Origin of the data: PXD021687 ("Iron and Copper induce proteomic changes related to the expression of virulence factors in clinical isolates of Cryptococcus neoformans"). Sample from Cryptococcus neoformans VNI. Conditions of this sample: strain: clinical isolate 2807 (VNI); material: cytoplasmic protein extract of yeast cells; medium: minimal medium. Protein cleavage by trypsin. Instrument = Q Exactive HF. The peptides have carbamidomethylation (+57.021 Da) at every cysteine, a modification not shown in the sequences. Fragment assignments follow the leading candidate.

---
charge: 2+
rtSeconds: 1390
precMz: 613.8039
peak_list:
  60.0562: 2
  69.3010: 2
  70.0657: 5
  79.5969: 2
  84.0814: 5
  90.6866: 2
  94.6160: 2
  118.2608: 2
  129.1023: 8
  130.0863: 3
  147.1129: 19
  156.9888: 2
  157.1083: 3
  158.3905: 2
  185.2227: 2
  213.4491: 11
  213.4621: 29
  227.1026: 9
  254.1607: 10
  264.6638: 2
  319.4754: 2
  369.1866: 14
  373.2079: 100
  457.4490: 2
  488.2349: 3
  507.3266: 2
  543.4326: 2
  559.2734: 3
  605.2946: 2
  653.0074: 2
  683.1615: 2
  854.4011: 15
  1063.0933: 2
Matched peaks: 147.11 y1 +K | 373.21 y3 +PE | 488.23 y4 +D | 559.27 y5 +A | 254.16 b2 +RP | 369.19 b3 +D | 854.40 b8 | 129.10 y1-H2O | 130.09 y1-NH3 | 605.29 precursor-NH3++ | 227.10 int(PE) | 70.07 immonium P | 84.08 immonium K-NH3
Leading candidate: RPDVAEADPEK, confident, 99%
Modifications: none; Formula: C51H83N15O20; Monoisotopic mass: 1225.5939 Da; Precursor error: -0.5 ppm; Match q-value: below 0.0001; Source protein: dTDP-4-dehydrorhamnose reductase (CNAG_03725, J9VII7); Position in protein: 75-85; Species: Cryptococcus neoformans; Measured neutral mass: 1225.593 Da